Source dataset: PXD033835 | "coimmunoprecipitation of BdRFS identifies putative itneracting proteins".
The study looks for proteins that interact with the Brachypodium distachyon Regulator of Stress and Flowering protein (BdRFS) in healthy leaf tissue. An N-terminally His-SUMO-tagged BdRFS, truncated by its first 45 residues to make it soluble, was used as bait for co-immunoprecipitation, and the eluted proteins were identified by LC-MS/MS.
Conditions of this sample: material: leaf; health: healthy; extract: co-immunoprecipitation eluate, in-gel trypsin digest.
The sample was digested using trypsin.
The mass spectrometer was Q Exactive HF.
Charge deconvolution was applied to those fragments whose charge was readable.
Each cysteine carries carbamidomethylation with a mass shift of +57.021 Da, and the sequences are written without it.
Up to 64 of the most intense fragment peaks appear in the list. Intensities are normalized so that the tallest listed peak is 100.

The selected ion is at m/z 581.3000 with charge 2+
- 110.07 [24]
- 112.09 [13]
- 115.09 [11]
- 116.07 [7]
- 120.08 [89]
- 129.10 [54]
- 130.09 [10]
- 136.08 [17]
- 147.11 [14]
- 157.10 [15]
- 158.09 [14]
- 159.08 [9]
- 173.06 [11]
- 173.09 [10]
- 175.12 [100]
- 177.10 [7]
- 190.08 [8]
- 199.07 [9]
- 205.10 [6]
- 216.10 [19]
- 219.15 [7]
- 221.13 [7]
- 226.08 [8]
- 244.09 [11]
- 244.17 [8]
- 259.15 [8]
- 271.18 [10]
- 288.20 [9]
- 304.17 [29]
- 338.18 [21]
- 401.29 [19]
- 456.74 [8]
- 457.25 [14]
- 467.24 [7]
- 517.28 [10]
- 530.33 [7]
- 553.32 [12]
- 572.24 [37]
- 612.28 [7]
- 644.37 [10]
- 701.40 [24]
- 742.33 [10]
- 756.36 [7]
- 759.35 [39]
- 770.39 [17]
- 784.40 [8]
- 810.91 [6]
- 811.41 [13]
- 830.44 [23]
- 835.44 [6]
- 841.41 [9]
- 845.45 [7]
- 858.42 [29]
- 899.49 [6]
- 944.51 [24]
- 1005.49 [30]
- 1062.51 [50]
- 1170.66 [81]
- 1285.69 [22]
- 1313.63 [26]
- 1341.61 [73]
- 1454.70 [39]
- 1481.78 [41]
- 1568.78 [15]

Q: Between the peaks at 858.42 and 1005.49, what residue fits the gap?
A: Measured gap 147.07 versus residue mass 147.07: a match to phenylalanine (F).

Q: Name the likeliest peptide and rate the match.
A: VGFVFREHGN [90%]

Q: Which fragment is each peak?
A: y2+ +GN (190.08), y5+ +REH (612.28), y6+ +F (759.35), y7+ +V (858.42), y8+ +F (1005.49), y9+ +G (1062.51), b2+ +VG (157.10), b3+ +F (304.17), b7+ (835.44), y2-NH3+ (173.06), y6-NH3+ (742.33), a2+ (129.10), imm(H) (110.07), imm(R-NH3) (112.09), imm(F) (120.08)

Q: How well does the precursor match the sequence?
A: From the calculated m/z, 581.2936, an error of +11.0 ppm follows.